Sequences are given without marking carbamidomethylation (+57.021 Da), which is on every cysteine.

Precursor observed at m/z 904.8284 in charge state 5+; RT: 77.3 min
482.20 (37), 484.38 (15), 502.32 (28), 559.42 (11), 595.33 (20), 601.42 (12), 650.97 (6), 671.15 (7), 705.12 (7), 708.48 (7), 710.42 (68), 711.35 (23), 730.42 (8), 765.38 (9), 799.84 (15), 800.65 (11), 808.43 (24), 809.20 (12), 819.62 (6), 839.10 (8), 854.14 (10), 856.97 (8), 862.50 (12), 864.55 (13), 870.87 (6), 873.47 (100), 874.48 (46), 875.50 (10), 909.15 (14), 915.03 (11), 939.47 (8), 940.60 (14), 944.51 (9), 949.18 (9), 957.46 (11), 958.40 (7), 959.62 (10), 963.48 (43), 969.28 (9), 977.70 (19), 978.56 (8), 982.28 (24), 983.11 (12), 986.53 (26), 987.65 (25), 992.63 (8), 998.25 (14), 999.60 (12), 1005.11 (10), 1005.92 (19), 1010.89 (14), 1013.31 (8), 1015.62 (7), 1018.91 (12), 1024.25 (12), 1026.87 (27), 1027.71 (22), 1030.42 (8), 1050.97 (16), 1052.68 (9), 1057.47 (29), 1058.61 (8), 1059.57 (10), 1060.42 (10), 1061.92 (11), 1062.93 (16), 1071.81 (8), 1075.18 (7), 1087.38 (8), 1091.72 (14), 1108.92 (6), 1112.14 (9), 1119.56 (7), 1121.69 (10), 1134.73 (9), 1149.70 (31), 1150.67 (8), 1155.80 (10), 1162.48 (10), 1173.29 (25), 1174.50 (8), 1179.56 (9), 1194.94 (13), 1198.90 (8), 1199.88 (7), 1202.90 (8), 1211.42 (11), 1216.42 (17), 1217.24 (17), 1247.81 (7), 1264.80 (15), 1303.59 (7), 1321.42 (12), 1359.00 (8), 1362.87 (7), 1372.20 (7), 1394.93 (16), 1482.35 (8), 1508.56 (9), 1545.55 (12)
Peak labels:
* 482.20 = y3
* 502.32 = b5
* 595.33 = y4
* 601.42 = b6
* 650.97 = y10++
* 708.48 = y11++
* 710.42 = y5
* 711.35 = y5 13C
* 730.42 = b7
* 808.43 = y13++
* 856.97 = b16++
* 873.47 = y6
* 874.48 = y6 13C
* 940.60 = y15++
* 977.70 = b18++
* 986.53 = y7
* 1005.11 = y16++
* 1015.62 = y25+++
* 1057.47 = y8
* 1058.61 = y8 13C
* 1091.72 = b20++
* 1247.81 = b23-H2O++
* 1321.42 = b24++
* 1362.87 = b25-H2O++
Sequence: VSDTVVEPYNATLSVHQLVENTDETYSIDNEALYDICFR
How sure: 0.99
Other contenders: -
Chemical formula: C197H299N49O71S; Precursor error: +0.9 ppm; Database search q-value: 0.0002; Observed mass: 4519.106 Da; Residues whose order the peaks leave open: V1-V5, P8-S14, V15-H16, Q17-L18, V19-E20, N21-D23, T25-Y26, S27-I28, N30-E31, C37-R39

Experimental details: The study covers Mus musculus and Rattus norvegicus. The protein sample was treated with trypsin for digestion. Low-resolution MS/MS; allow 0.5 m/z on fragment masses.